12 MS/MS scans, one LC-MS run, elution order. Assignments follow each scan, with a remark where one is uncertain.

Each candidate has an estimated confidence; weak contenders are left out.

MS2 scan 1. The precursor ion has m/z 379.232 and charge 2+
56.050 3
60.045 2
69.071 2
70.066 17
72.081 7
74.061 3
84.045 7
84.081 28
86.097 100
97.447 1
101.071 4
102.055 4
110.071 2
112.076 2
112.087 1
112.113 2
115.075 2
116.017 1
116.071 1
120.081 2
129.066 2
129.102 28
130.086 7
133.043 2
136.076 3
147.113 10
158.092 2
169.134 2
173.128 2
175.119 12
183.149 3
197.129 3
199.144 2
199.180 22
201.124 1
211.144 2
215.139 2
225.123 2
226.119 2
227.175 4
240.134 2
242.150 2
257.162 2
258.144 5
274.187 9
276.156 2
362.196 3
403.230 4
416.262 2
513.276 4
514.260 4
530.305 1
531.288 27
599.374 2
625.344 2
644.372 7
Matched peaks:
147.113: y1 +K
403.230: y5
531.288: y6 +Q
644.372: y7 +L
227.175: b2 +LL
129.102: y1-H2O
130.086: y1-NH3
201.124: y2-NH3
257.162: y3-H2O
258.144: y3-NH3
514.260: y6-NH3
199.180: a2
129.066: int AG
242.150: int LQ
84.045: imm Q-NH3
84.081: imm K-NH3
86.097: imm L/I
101.071: imm Q
Likeliest peptide: LLQAGGAK
Match confidence: 75%
Also possible: none found

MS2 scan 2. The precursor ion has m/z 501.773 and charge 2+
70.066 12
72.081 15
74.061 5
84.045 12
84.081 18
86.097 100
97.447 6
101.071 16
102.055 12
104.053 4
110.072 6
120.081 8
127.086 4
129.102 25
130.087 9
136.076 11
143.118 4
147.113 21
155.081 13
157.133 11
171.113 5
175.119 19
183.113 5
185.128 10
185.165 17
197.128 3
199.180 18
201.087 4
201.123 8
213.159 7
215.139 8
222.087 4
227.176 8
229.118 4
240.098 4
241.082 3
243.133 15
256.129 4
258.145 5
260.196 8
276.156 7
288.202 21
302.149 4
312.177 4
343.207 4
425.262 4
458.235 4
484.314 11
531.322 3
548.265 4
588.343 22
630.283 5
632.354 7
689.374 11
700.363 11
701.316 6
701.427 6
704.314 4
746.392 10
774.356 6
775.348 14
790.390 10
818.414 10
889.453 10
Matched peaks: none made
Likeliest peptide: unassigned

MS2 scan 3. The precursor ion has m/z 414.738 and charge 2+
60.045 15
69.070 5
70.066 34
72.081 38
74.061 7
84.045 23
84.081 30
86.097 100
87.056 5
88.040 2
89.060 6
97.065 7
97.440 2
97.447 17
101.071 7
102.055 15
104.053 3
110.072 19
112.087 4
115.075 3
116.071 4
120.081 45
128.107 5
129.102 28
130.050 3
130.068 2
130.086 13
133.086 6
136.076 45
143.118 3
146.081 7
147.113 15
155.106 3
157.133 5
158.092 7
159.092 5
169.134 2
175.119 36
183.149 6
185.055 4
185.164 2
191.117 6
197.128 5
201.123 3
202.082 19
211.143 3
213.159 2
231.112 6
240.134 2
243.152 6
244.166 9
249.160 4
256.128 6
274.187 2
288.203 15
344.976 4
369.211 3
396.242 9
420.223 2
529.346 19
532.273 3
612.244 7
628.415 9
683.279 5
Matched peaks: none made
Likeliest peptide: no confident match

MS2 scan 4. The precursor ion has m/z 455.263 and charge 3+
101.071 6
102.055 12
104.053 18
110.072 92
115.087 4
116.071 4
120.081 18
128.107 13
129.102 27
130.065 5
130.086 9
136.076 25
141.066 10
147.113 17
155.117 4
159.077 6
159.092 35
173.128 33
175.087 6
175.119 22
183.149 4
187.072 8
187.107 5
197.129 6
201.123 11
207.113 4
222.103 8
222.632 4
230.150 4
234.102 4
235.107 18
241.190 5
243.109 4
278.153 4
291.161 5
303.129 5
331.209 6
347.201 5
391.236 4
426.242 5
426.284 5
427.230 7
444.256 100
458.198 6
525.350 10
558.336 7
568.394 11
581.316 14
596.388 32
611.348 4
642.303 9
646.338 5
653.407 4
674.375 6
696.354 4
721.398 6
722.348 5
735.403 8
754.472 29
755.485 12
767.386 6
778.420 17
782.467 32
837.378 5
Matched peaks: none made
Likeliest peptide: no peptide assigned

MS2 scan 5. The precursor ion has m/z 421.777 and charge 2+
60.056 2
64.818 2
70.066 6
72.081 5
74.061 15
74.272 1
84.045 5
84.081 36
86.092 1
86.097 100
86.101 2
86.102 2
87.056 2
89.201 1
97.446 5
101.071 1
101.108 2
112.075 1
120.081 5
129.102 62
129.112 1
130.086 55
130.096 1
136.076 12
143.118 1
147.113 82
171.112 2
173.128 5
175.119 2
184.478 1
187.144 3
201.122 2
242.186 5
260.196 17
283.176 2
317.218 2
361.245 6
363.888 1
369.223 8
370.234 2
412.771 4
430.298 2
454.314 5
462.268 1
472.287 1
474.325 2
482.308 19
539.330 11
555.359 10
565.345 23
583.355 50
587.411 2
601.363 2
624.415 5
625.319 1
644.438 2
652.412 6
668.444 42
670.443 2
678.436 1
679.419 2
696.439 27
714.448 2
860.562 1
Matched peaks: none made
Likeliest peptide: no confident match

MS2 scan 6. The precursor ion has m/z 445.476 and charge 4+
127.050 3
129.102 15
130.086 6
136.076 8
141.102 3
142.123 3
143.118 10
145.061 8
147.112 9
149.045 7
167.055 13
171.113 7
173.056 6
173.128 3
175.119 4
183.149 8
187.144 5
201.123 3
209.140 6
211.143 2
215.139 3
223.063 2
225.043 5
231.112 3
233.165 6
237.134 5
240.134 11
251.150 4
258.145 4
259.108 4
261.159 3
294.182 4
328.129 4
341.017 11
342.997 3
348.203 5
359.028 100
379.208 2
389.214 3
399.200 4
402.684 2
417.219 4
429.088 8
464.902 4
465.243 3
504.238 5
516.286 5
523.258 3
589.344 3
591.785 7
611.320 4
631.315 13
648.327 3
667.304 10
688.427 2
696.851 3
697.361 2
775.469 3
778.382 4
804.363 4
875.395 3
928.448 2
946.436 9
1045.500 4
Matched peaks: none made
Likeliest peptide: unknown

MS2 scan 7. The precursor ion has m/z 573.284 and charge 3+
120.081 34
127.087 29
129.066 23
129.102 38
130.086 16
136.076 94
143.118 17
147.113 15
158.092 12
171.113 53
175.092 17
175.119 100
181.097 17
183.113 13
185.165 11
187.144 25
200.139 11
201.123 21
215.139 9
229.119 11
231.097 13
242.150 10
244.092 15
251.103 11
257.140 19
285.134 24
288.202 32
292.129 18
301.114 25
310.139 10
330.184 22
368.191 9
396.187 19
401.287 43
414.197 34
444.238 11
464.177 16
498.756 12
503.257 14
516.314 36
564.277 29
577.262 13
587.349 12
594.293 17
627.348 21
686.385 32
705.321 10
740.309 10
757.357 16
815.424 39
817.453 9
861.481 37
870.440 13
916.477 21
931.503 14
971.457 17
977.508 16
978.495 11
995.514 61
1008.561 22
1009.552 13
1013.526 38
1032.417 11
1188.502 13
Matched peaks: none made
Likeliest peptide: no confident match

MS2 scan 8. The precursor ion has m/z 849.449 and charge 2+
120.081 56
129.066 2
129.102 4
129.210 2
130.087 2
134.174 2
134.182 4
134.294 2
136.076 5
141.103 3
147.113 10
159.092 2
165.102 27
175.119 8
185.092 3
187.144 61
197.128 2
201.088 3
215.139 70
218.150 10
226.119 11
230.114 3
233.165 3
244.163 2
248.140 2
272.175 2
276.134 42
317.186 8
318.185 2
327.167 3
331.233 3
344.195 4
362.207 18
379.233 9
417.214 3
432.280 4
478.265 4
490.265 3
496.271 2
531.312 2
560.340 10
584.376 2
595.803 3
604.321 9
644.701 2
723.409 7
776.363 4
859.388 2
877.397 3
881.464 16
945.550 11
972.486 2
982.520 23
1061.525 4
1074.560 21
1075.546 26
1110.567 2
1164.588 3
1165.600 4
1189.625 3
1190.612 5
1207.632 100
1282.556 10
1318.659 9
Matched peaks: none made
Likeliest peptide: no reliable match

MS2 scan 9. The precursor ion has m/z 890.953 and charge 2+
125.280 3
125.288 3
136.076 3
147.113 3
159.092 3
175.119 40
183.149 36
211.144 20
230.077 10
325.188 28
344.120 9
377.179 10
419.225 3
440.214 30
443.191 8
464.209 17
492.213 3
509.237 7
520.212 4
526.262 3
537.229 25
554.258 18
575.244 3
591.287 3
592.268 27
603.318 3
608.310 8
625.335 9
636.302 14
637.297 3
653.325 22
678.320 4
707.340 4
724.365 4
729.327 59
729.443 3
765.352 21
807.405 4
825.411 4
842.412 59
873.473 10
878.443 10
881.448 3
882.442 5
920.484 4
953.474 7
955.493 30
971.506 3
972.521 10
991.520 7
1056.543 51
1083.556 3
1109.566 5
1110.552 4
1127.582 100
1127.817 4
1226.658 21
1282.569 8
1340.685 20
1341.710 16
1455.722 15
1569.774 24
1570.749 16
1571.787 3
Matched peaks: none made
Likeliest peptide: no confident match

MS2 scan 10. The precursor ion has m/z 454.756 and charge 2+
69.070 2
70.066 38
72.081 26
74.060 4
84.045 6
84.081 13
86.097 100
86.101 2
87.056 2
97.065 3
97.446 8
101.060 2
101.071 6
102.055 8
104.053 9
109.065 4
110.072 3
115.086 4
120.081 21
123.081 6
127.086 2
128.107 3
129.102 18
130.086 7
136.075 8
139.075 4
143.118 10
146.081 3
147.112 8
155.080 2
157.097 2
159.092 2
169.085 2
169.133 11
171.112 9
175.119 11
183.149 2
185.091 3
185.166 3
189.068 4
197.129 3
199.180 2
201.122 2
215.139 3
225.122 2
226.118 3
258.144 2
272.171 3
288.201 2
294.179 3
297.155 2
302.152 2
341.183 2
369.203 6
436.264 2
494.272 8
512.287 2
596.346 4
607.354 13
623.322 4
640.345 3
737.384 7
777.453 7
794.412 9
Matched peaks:
147.112: y1 +K
294.179: y2 +F
512.287: y4 +AF
640.345: y5 +Q
737.384: y6 +P
369.203: y6(2+)
794.412: y7 +G
171.112: b2 +LG
129.102: y1-H2O
130.086: y1-NH3
494.272: y4-H2O
623.322: y5-NH3
143.118: a2
127.086: int GP-CO
155.080: int GP
226.118: int PQ
297.155: int PQA
70.066: imm P
84.045: imm Q-NH3
84.081: imm K-NH3
86.097: imm L/I
101.071: imm Q
120.081: imm F
Likeliest peptide: LGPQAFFK picked at isotope +1
Match confidence: 80%
Also possible: none found

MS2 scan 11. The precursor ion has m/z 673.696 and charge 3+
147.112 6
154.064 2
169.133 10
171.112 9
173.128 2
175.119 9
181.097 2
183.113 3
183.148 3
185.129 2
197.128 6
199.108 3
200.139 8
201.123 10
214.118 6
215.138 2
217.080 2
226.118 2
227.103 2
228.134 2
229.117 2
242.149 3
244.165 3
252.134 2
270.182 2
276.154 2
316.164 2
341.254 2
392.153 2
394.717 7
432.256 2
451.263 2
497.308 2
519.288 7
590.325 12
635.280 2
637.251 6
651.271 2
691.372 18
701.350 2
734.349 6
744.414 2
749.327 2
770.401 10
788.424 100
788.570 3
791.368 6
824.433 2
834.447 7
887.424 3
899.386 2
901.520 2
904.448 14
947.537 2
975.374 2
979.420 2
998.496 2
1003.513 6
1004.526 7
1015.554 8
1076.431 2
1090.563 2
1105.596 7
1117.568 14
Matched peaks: none made
Likeliest peptide: unknown

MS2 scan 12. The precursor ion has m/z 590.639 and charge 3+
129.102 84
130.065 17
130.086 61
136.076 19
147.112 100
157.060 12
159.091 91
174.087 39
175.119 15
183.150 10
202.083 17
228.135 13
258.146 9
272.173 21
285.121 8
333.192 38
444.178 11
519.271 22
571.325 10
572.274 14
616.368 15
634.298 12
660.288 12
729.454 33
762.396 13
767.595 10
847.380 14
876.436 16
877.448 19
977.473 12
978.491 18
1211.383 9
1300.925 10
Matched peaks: none made
Likeliest peptide: no confident match

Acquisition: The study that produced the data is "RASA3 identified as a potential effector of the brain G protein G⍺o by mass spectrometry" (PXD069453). The origin of the sample is Mus musculus. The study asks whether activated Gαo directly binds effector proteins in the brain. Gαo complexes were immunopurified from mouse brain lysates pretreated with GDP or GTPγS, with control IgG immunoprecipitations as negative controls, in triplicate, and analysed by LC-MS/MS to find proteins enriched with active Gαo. Experimental condition: material: whole brain lysate immunoprecipitate; treatment: anti-Gαo IP, GTPγS; dose: 100 µM nucleotide; extract: gel plug in-gel tryptic digest. The protease used was trypsin. Tandem mass spectra were obtained on Q Exactive Plus by means of HCD fragmentation.